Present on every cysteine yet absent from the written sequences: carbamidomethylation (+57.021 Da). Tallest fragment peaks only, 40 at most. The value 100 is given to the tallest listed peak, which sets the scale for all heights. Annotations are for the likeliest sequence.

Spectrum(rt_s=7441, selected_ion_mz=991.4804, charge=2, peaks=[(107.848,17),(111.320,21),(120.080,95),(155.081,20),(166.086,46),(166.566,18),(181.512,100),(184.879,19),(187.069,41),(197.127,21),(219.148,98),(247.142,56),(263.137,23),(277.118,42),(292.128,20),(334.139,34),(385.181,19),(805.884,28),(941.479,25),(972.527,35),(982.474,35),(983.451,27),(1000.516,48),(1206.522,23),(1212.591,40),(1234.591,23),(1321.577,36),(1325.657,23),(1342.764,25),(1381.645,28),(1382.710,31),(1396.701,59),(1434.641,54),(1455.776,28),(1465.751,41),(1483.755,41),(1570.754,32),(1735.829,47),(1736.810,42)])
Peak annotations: 120.080 F immonium | 166.086 y1 | 219.148 a2 | 247.142 b2 | 277.118 y2-H2O | 292.128 internal-SFG | 334.139 y3-H2O | 982.474 prec-H2O++ | 1000.516 b9 | 1206.522 y11 | 1212.591 b11 | 1321.577 y12 | 1325.657 b12 | 1396.701 b13 | 1434.641 y13 | 1465.751 b14-H2O | 1483.755 b14 | 1735.829 y16
Matches:
1) FVSTLIDSHPDIASFGEF [firm]
Modifications: none; Molecular formula: C92H132N20O29; Share of listed intensity explained: 57%; Cleavages seen: 10 of 17; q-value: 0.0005; From protein: Condensin-2 complex subunit D3 (NCAPD3, P42695); Position in protein: 1021-1038; Species: Homo sapiens

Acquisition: The sample was obtained from Homo sapiens. Conditions of this sample: strain: HEK293T; material: cells; genotype: overexpression of FLAG-tagged LARS; extract: anti-FLAG affinity purification, in-gel digest of LARS band. The enzyme used for digestion was trypsin. Which instrument? Orbitrap Eclipse.